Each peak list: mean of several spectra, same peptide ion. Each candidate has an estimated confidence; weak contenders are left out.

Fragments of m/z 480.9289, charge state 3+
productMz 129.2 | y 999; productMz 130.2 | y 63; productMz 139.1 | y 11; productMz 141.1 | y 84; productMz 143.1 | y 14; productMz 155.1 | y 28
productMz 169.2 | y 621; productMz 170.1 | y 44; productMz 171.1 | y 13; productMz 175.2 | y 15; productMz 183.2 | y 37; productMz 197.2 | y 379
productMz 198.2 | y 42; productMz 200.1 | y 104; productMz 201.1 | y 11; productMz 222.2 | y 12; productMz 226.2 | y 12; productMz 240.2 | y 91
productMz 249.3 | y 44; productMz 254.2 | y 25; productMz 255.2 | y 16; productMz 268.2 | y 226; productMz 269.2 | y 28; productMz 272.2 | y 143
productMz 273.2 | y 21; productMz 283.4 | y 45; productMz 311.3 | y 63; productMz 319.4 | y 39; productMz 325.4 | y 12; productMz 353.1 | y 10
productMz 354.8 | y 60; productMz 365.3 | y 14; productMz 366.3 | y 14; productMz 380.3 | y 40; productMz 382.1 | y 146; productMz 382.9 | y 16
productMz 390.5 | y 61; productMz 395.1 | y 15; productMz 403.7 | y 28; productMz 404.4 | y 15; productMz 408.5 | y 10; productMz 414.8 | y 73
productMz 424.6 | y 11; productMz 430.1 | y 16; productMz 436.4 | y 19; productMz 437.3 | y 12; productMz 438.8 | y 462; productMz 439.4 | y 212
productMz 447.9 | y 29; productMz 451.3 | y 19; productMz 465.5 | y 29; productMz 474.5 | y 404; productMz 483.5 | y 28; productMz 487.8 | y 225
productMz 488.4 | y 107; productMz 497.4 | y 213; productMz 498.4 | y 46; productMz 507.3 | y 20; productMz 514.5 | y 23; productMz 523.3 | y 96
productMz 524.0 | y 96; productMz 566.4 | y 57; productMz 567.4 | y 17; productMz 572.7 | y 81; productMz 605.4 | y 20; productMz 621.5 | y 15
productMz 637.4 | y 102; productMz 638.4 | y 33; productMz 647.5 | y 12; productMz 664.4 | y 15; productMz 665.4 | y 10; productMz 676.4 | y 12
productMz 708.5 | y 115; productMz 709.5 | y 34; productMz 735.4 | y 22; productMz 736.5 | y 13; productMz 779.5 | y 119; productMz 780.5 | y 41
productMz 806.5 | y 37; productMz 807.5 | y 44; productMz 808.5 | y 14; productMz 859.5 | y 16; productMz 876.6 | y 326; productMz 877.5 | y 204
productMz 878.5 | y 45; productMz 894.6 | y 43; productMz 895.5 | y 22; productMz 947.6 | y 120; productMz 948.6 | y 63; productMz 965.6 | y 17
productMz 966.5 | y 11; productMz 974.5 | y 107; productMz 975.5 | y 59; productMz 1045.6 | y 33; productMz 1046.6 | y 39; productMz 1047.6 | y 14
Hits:
1) AKPVAPAAAS(ph)PKPR, 99%
Modifications: phosphorylation on S10; Matched intensity: 46%; Bonds covered: 8 of 13; Order not fixed by the main ion series: A1-K2, P3-V4, A9-S10, P11-K12, P13-R14
Identified fragments: y9-H3PO4^2+ (438.8), y10-H3PO4^2+ (474.5), y9-H3PO4 (876.6), y9^2+ (487.8), y4 (497.4), y8^2+ (439.4), y2 (272.2), y10-H3PO4 (947.6), y8-H3PO4 (779.5), y7-H3PO4 (708.5), y9 (974.5), b2 (200.1), y6-H3PO4 (637.4), y10^2+ (523.3), y11^2+ or y12-H3PO4^2+ (572.7), y10-H3PO4 13C (948.6), y7-H3PO4^2+ (354.8), y9 13C (975.5), y5-H3PO4 (566.4), y4 13C (498.4), y4^2+ (249.3), y8-H3PO4 13C (780.5), y11-H3PO4 (1046.6), y6-H3PO4^2+ (319.4), y7 (806.5), b2-NH3 (183.2), y7-H3PO4 13C (709.5), y6-H3PO4 13C (638.4), y10 (1045.6), y7^2+ (403.7), y2-H2O (254.2), y6 (735.4), y5-H3PO4 13C (567.4), y11-H3PO4 13C (1047.6), y6 13C (736.5)

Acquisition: Origin (species): Zea mays. Method used for fragmentation: HCD. Fragments were measured at unit resolution, so match them within 0.5 m/z.